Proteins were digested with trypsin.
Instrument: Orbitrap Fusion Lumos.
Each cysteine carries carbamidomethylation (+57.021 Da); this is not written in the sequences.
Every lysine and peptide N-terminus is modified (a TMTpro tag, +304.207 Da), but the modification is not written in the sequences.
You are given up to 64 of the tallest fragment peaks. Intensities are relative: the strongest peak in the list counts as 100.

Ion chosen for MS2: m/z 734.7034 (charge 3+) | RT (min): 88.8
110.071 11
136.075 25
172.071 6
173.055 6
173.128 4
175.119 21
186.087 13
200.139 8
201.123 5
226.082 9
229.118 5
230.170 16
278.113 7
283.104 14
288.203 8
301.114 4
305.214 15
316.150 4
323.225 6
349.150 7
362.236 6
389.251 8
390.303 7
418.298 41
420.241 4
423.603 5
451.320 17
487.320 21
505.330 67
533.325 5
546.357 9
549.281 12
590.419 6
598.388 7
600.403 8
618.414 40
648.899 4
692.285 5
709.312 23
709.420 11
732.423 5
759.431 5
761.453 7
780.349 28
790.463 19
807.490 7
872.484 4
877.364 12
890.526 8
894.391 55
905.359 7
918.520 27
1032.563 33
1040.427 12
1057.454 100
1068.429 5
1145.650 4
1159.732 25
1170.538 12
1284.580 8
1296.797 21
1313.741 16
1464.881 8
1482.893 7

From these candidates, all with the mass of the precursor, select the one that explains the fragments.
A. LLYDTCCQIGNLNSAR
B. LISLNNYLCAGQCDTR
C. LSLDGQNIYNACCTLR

The answer is LSLDGQNIYNACCTLR, option C. A count of matched b and y ions gives 2 for A, 3 for B and 17 for C.

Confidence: very high, 99%
Fragment ions: 136.075 -> imm. Y; 173.055 -> internal-DG; 173.128 -> internal-SL-CO; 175.119 -> y1; 186.087 -> internal-GQ; 201.123 -> internal-SL; 229.118 -> internal-LD; 278.113 -> internal-YN; 288.203 -> y2; 301.114 -> internal-DGQ; 305.214 -> tag ion; 316.150 -> internal-SLD; 349.150 -> internal-YNA; 389.251 -> y3; 390.303 -> a1; 418.298 -> b1; 487.320 -> b2-H2O; 505.330 -> b2; 549.281 -> y4; 590.419 -> a3; 600.403 -> b3-H2O; 618.414 -> b3; 692.285 -> y5-NH3; 709.312 -> y5; 780.349 -> y6; 790.463 -> b5; 877.364 -> y7-NH3; 890.526 -> a6; 894.391 -> y7; 918.520 -> b6; 1032.563 -> b7; 1040.427 -> y8-NH3; 1057.454 -> y8; 1145.650 -> b8; 1170.538 -> y9; 1284.580 -> y10